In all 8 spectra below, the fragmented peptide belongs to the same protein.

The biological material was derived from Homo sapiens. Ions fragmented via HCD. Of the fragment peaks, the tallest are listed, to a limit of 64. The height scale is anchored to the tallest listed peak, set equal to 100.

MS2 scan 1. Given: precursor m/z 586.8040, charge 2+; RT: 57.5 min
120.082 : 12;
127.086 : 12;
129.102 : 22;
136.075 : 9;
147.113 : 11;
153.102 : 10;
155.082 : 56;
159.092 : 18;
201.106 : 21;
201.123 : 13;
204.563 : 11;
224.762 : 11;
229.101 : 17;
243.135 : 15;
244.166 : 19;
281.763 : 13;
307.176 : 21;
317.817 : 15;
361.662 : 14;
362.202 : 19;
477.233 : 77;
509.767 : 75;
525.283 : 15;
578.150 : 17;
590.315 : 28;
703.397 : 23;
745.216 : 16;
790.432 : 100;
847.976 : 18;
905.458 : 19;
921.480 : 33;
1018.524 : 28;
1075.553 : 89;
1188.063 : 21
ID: PGPMSLIDNTK
Confidence: 0.99
Ions assigned:
790.432 → y7+
1075.553 → y10+
477.233 → y4+
509.767 → y9++
155.082 → b2+
921.480 → y8+
590.315 → y5+
1018.524 → y9+
703.397 → y6+
129.102 → y1-H2O+
201.106 → internal PM-CO
362.202 → y3+
229.101 → internal PM
201.123 → internal SL
127.086 → a2+
147.113 → y1+

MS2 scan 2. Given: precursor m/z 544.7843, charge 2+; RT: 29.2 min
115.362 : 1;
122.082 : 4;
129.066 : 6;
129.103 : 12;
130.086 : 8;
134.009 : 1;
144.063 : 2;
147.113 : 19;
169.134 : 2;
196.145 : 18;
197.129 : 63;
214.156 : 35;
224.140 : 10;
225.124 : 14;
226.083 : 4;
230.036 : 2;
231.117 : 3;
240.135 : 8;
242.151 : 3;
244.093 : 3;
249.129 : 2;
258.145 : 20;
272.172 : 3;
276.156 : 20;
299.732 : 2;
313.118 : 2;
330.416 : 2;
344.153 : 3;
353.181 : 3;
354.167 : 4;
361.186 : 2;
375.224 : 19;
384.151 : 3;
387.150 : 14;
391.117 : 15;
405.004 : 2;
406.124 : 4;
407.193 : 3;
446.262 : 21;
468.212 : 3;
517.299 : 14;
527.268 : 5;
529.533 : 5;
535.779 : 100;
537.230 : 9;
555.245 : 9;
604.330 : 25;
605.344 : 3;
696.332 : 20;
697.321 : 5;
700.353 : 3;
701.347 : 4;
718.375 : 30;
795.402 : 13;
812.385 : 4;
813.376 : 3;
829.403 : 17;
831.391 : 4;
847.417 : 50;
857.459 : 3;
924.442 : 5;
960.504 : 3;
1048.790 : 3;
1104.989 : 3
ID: QIENSAAVEK
Confidence: 0.99
Ions assigned:
535.779 → precursor-H2O++
847.417 → y8+
214.156 → a2+
718.375 → y7+
604.330 → y6+
446.262 → y4+
696.332 → b7-H2O+
276.156 → y2+
258.145 → y2-H2O+
375.224 → y3+
147.113 → y1+
829.403 → y8-H2O+
517.299 → y5+
225.124 → b2-NH3+
795.402 → b8-H2O+
129.103 → y1-H2O+
224.140 → b2-H2O+
555.245 → b5-NH3+
130.086 → y1-NH3+
924.442 → b9-H2O+
697.321 → b7-NH3+
226.083 → internal EN-H2O
701.347 → y7-NH3+
354.167 → b3-NH3+
242.151 → b2+
960.504 → y9+
468.212 → b4-NH3+
244.093 → internal EN
353.181 → b3-H2O+

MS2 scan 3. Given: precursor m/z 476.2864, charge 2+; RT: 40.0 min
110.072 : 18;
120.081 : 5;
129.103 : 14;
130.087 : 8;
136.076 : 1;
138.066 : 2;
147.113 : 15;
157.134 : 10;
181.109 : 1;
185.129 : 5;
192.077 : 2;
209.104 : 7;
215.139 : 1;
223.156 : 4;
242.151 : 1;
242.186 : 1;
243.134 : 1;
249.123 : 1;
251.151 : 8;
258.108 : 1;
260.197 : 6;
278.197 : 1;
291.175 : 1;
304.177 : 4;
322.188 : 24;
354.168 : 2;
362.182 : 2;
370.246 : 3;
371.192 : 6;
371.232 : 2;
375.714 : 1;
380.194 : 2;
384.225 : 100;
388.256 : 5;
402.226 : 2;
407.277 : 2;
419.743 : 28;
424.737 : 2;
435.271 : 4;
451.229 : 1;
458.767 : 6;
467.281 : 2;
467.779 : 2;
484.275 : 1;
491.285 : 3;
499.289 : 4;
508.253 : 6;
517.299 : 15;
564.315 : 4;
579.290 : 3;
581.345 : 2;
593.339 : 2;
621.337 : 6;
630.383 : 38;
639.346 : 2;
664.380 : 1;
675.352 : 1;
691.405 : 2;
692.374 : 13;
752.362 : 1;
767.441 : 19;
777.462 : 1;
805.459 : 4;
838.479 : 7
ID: LAHLEQLK
Confidence: 0.99
Ions assigned:
384.225 → y6++
630.383 → y5+
419.743 → y7++
322.188 → b3+
767.441 → y6+
110.072 → immonium H
517.299 → y4+
147.113 → y1+
129.103 → y1-H2O+
692.374 → b6+
157.134 → a2+
130.087 → y1-NH3+
251.151 → internal HL
209.104 → internal AH
838.479 → y7+
508.253 → internal HLEQ
371.192 → internal LEQ
260.197 → y2+
185.129 → b2+
388.256 → y3+
564.315 → b5+
435.271 → b4+
499.289 → y4-H2O+
304.177 → b3-H2O+
223.156 → internal HL-CO
805.459 → b7+
370.246 → y3-H2O+
371.232 → y3-NH3+
362.182 → internal HLE-H2O
407.277 → a4+
380.194 → internal HLE
467.779 → precursor-H2O++ M+1
467.281 → precursor-H2O++
243.134 → internal LE
258.108 → internal EQ
451.229 → internal AHLE
181.109 → internal AH-CO
664.380 → a6+
777.462 → a7+
484.275 → internal LEQL
375.714 → y6-NH3++
215.139 → internal LE-CO
242.151 → internal QL
675.352 → b6-NH3+
242.186 → y2-H2O+

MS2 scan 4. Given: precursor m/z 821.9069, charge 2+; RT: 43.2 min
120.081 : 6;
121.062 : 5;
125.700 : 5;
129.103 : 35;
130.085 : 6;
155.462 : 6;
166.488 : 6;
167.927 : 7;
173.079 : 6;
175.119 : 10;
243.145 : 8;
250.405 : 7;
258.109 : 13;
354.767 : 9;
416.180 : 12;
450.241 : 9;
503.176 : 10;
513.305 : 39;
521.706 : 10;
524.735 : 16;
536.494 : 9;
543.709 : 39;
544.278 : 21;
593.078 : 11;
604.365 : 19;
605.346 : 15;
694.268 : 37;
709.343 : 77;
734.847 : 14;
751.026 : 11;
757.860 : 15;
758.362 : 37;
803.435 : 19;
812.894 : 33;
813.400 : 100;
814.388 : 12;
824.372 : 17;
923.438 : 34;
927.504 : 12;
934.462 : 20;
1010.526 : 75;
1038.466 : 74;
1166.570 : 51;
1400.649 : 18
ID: KNSFKDVDQMFQR
Confidence: 0.99
Ions assigned:
709.343 → y5+
1038.466 → y8+
1166.570 → y9+
923.438 → y7+
812.894 → precursor-H2O++
934.462 → b8+
1400.649 → y11+
824.372 → y6+
605.346 → b5+
757.860 → y12++
734.847 → b12++
175.119 → y1+
450.241 → y3+
243.145 → b2+
120.081 → immonium F

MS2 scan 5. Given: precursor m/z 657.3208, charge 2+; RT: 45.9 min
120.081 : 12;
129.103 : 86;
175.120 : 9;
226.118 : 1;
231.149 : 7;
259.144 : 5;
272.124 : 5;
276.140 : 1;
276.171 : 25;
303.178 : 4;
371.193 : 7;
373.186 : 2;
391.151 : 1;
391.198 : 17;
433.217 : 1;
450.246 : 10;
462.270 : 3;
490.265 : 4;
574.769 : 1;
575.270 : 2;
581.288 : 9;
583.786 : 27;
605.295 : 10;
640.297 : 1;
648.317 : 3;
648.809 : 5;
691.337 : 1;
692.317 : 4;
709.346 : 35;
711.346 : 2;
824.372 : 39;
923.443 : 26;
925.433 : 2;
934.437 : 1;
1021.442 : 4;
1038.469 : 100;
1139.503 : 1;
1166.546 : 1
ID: FKDVDQMFQR
Confidence: 0.99
Ions assigned:
1038.469 → y8+
824.372 → y6+
709.346 → y5+
583.786 → y9++
923.443 → y7+
276.171 → b2+
391.198 → b3+
120.081 → immonium F
605.295 → b5+
450.246 → y3+
175.120 → y1+
581.288 → y4+
648.809 → precursor-NH3++
259.144 → b2-NH3+
692.317 → y5-NH3+
490.265 → b4+
1021.442 → y8-NH3+
303.178 → y2+
462.270 → a4+
648.317 → precursor-H2O++
575.270 → y9-NH3++
373.186 → b3-H2O+
433.217 → y3-NH3+

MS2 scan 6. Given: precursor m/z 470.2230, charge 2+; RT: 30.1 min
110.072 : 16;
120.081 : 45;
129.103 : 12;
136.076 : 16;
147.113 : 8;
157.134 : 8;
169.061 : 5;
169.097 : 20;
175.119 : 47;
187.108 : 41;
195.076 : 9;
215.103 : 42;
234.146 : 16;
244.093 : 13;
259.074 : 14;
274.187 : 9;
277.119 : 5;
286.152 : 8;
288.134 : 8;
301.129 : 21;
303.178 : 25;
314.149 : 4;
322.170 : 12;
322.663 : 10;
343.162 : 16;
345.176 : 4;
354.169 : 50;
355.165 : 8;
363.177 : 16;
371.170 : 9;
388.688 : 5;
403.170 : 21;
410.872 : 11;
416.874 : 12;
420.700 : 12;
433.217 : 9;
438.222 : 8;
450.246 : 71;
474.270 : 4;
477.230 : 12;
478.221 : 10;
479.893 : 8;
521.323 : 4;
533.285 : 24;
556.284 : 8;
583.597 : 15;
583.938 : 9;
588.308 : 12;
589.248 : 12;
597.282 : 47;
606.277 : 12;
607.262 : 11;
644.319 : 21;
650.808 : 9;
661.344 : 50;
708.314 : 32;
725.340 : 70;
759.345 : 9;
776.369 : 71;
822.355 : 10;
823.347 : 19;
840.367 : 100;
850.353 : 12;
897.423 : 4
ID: VDQM(+15.99)FQR
Confidence: 0.99
Ions assigned:
840.367 → y6+
776.369 → y6-CH4SO+
450.246 → y3+
725.340 → y5+
661.344 → y5-CH4SO+
175.119 → y1+
597.282 → y4+
120.081 → immonium F
215.103 → b2+
187.108 → a2+
708.314 → y5-NH3+
303.178 → y2+
533.285 → y4-CH4SO+
823.347 → y6-NH3+
343.162 → b3+
363.177 → y5++
244.093 → internal DQ
822.355 → y6-H2O+
433.217 → y3-NH3+
438.222 → precursor-CH4SO++
286.152 → y2-NH3+

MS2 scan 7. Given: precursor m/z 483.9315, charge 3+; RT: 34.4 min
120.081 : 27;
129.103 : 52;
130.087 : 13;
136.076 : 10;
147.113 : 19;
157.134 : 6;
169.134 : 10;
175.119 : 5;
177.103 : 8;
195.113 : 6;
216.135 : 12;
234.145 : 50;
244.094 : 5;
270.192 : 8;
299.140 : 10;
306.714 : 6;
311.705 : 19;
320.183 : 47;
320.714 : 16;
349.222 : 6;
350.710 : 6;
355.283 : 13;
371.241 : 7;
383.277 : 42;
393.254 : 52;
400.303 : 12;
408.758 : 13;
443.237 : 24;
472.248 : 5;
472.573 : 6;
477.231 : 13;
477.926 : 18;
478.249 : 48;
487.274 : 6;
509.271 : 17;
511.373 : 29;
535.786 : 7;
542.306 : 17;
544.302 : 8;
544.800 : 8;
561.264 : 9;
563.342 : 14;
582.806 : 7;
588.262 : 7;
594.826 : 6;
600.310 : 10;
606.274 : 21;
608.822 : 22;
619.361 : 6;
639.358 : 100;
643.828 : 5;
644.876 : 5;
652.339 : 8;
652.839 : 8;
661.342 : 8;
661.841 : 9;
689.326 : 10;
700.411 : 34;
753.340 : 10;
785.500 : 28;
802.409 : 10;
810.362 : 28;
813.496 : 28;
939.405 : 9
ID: RLLKEGFENESK
Confidence: 0.99
Ions assigned:
129.103 → y1-H2O+
234.145 → y2+
478.249 → precursor-NH3+++
383.277 → b3+
511.373 → b4+
810.362 → y7+
120.081 → immonium F
608.822 → b10++
606.274 → y5+
147.113 → y1+
311.705 → b5-H2O++
477.926 → precursor-H2O+++
320.714 → b5++
130.087 → y1-NH3+
355.283 → a3+
477.231 → y4+
216.135 → y2-H2O+
753.340 → y6+
600.310 → b10-NH3++
939.405 → y8+
652.839 → b11++ M+1
652.339 → b11++
544.800 → b9++ M+1
544.302 → b9++
270.192 → b2+
588.262 → y5-H2O+
535.786 → b9-NH3++
349.222 → b6++
487.274 → b8++
244.094 → internal EN
643.828 → b11-NH3++

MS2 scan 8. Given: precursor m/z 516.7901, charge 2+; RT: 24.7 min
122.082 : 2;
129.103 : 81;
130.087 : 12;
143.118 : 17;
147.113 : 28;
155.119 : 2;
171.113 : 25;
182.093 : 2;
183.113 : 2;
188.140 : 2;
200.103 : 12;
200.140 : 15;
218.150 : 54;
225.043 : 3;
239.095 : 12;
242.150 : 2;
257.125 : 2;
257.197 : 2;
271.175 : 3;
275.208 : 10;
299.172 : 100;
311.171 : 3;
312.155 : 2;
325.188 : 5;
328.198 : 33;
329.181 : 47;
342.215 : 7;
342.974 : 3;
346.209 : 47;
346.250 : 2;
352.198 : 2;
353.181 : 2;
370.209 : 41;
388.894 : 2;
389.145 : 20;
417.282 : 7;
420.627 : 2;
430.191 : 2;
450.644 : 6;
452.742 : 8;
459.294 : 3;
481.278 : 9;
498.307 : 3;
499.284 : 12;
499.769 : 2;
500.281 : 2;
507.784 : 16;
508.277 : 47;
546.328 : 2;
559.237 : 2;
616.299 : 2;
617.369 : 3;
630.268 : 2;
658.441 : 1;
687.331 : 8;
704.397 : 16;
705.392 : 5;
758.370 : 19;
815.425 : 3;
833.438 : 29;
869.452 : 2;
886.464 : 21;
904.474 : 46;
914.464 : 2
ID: KAESAEAAKK
Confidence: 0.99
Ions assigned:
129.103 → y1-H2O+
508.277 → precursor-NH3++
329.181 → b3+
904.474 → y9+
833.438 → y8+
147.113 → y1+
886.464 → b9+
758.370 → b8+
704.397 → y7+
507.784 → precursor-H2O++
200.140 → b2+
130.087 → y1-NH3+
275.208 → y2+
452.742 → y9++
687.331 → b7+
417.282 → y4+
815.425 → y8-H2O+
271.175 → internal AAK
311.171 → b3-H2O+
617.369 → y6+
346.250 → y3+
616.299 → b6+
183.113 → b2-NH3+
312.155 → b3-NH3+
546.328 → y5+
257.197 → y2-H2O+

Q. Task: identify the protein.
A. Guanylate-binding protein 2 (GBP2, P32456).

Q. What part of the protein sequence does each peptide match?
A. PGPMSLIDNTK (8-18), LAHLEQLK (245-252), QIENSAAVEK (319-328), KNSFKDVDQMFQR (368-380), FKDVDQMFQR (371-380), VDQMFQR (374-380), KAESAEAAKK (493-502), RLLKEGFENESK (557-568).

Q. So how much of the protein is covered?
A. Of 591 residues, they cover 64 (11%).